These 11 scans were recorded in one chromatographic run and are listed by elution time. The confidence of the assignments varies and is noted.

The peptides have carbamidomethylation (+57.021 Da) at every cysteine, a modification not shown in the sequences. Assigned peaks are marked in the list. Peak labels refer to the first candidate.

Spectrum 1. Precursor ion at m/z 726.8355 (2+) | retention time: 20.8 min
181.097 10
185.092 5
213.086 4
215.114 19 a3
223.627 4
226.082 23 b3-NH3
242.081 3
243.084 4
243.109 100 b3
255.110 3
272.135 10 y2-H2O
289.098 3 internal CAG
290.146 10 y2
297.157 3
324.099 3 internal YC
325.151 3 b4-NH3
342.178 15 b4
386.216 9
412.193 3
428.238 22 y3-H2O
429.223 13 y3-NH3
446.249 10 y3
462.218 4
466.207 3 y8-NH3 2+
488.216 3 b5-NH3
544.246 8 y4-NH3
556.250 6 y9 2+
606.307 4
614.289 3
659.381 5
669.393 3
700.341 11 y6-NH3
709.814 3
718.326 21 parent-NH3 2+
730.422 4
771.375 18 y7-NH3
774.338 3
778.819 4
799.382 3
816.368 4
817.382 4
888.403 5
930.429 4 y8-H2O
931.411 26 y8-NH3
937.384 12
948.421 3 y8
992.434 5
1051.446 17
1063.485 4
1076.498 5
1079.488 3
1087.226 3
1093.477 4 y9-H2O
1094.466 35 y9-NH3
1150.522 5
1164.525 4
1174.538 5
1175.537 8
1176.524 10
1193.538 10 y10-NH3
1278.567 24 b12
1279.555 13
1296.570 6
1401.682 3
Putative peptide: NGAVYCAGVDRDR
P(correct): 0.95
Alternative assignments: -
Elemental formula: C58H93N21O21S; Mass error: -0.8 ppm

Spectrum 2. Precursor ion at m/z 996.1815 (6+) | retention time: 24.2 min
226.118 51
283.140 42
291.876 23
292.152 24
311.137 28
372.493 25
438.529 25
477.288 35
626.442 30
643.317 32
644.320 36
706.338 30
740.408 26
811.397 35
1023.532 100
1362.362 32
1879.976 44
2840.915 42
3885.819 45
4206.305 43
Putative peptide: unknown

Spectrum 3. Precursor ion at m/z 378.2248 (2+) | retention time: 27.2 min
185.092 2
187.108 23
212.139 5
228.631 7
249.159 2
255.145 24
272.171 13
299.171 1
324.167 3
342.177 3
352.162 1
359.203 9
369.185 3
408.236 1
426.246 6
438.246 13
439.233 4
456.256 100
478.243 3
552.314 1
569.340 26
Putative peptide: none found

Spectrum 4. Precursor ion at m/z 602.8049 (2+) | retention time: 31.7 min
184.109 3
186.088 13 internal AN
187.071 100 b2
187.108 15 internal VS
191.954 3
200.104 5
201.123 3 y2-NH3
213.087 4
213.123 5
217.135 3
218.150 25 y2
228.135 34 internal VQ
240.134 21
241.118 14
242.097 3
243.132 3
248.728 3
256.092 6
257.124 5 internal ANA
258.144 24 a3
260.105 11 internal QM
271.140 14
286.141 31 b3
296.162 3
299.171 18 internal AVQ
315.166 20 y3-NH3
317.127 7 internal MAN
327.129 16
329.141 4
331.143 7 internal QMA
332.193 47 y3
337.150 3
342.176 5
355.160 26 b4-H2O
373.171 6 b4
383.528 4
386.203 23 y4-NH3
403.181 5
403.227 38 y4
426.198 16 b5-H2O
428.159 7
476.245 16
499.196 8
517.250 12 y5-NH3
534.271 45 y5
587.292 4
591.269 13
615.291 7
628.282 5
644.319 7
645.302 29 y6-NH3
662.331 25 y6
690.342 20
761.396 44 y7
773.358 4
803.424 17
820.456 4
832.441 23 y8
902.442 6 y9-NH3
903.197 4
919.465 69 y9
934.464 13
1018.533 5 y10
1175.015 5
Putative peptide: DAVSAVQMANAK
P(correct): 0.90
Alternative assignments: -
Elemental formula: C49H85N15O18S; Mass error: +2.9 ppm

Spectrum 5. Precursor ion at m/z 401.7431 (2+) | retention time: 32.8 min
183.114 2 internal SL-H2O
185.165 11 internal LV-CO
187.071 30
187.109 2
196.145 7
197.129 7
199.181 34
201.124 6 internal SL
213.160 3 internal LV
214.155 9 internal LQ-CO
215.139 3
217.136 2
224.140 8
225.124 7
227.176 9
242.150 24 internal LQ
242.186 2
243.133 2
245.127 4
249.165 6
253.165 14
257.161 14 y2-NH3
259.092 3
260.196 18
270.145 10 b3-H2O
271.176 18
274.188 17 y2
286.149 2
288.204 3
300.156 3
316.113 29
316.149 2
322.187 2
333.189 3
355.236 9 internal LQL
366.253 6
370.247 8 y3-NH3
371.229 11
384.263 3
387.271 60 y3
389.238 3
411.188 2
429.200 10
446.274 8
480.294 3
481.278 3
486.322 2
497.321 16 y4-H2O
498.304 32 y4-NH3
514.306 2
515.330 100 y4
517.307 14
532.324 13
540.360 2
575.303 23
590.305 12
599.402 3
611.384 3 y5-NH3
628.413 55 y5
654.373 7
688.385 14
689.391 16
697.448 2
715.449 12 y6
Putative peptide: SSLQLVR
P(correct): 0.95
Alternative assignments: -
Elemental formula: C34H63N11O11; Mass error: +1.0 ppm

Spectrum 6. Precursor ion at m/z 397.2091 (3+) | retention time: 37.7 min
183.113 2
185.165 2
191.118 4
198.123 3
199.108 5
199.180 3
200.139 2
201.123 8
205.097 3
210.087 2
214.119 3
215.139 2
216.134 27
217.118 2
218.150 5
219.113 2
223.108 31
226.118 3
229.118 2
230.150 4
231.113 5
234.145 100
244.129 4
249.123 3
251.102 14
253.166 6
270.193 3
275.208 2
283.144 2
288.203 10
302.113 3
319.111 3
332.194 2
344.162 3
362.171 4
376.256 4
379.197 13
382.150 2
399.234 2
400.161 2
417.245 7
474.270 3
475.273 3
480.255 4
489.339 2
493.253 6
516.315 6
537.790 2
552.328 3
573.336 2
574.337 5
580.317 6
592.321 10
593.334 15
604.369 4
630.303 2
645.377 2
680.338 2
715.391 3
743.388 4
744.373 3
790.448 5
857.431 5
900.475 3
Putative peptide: none found

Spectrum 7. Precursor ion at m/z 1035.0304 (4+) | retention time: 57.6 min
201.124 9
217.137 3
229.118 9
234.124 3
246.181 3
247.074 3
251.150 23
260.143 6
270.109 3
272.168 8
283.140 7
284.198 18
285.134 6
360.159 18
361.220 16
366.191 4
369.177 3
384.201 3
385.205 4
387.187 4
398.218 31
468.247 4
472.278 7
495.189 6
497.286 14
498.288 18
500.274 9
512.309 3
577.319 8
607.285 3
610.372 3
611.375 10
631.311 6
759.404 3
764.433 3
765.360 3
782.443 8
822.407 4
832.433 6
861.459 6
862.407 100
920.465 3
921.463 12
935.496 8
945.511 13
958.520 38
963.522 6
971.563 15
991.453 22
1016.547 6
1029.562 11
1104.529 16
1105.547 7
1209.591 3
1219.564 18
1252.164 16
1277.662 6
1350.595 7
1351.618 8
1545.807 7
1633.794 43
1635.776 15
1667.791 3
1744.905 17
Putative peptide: not identified

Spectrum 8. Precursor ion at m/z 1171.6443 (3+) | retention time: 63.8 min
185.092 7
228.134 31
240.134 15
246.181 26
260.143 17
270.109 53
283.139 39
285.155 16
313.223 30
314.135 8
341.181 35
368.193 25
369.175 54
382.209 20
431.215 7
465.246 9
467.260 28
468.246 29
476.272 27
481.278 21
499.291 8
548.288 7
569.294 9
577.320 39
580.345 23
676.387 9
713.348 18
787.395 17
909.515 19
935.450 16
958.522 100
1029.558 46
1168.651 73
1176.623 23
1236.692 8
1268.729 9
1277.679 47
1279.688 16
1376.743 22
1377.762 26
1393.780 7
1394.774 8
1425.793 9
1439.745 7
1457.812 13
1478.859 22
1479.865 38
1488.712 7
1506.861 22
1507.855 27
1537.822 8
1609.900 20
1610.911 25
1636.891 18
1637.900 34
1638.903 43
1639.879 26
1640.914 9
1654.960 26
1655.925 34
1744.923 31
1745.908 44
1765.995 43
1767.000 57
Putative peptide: none found

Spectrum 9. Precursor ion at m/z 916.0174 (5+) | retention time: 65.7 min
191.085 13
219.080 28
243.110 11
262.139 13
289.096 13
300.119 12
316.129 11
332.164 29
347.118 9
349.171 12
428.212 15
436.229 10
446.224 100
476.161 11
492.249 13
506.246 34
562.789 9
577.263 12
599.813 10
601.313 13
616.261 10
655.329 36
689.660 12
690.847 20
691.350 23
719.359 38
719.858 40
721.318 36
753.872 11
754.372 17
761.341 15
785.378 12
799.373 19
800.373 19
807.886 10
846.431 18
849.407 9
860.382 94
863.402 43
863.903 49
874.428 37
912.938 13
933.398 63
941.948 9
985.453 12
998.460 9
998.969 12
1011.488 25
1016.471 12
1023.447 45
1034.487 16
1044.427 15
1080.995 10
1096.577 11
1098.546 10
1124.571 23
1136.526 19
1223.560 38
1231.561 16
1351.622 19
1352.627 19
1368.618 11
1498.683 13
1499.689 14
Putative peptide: no confident match

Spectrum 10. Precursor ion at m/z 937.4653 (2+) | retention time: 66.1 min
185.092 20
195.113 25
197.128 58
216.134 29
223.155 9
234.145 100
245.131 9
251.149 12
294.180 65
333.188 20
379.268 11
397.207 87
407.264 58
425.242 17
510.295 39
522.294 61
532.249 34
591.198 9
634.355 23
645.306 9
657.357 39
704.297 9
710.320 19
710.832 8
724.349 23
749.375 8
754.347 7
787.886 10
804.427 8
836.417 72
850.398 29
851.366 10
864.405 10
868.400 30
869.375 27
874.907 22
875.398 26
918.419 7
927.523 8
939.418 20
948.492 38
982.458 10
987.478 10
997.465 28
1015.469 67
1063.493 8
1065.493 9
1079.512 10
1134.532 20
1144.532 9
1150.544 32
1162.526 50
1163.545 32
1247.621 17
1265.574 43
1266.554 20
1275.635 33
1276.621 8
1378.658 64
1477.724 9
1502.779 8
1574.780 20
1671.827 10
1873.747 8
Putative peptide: unknown

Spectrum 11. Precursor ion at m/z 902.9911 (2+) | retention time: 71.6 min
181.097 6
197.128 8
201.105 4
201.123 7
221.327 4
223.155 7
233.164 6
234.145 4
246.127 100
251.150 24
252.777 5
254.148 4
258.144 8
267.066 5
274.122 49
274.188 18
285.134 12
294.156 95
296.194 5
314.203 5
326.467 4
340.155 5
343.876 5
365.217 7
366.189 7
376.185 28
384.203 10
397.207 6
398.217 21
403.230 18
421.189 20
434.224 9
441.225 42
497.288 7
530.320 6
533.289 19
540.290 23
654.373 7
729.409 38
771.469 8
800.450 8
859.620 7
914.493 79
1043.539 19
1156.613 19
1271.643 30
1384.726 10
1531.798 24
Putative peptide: unassigned
A peptide near this m/z would explain some peaks: CIFLDLEPTVVDEVR/2 at m/z 902.96, with b2 274.122, y2 274.188, y3 403.230, b3 421.189, y8 914.493, y9 1043.539, y10 1156.613, y11 1271.643, y12 1384.726, y13 1531.798

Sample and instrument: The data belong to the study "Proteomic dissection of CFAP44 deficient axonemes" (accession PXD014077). The sample was obtained from Leishmania mexicana MHOM/GT/2001/U1103. Digestion was done with trypsin. Mass spectrometer Q Exactive, fragmentation HCD.